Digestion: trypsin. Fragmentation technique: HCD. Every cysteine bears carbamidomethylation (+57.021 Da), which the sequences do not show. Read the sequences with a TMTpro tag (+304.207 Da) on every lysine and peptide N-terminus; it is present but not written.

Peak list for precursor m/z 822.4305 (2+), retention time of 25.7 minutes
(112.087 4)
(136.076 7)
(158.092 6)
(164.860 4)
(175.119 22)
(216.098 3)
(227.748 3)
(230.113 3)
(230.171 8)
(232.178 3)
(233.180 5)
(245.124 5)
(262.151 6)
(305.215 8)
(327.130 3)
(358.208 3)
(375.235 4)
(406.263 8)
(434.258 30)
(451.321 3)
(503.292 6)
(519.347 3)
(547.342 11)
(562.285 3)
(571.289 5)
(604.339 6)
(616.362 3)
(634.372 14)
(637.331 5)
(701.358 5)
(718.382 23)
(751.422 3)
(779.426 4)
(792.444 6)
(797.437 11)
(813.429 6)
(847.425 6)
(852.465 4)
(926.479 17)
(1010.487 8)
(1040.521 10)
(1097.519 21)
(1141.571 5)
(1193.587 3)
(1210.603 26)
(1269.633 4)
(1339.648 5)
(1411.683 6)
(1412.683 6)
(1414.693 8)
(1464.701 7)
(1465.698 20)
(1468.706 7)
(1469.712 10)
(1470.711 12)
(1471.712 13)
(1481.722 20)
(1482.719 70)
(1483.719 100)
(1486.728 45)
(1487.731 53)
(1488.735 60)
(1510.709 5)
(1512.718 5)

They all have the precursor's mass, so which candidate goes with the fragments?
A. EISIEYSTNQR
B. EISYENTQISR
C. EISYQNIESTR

Answer: B
Compare the matched b and y ions: 7 for A, 18 for B and 9 for C.

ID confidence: near certain
What each peak is: 175.119 is y1 | 262.151 is y2 | 375.235 is y3 | 503.292 is y4 | 604.339 is y5 | 718.382 is y6 | 847.425 is y7 | 1010.487 is y8 | 1097.519 is y9 | 1210.603 is y10 | 434.258 is b1 | 547.342 is b2 | 634.372 is b3 | 797.437 is b4 | 926.479 is b5 | 1040.521 is b6 | 1141.571 is b7 | 1269.633 is b8 | 158.092 is y1-NH3 | 245.124 is y2-NH3 | 358.208 is y3-NH3 | 701.358 is y6-NH3 | 1193.587 is y10-NH3 | 616.362 is b3-H2O | 779.426 is b4-H2O | 406.263 is a1 | 519.347 is a2 | 813.429 is precursor-H2O 2+ | 112.087 is immonium R-NH3 | 136.076 is immonium Y | 305.215 is intact tag